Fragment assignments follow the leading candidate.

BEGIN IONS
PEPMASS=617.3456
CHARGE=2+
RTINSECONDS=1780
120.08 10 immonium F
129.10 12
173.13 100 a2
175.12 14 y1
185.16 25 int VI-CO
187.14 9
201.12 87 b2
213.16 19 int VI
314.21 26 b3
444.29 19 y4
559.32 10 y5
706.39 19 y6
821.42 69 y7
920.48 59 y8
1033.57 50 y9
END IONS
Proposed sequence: TVIVDFDVGLR
Certainty: very strong
Lower-ranked matches: none close
PTMs: none
Chemical formula: C56H92N14O17
Calculated mass: 1232.6765 Da
Precursor error: +0.1 ppm
Explained intensity: 96%
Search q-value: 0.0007
Precursor neutral mass: 1232.677 Da

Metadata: Experimental condition: material: biological traces on historical clothing; extract: SDS-PAGE single band, trypsin digest. Proteins were subjected to digestion with trypsin. Tandem mass spectra were obtained on Orbitrap Astral.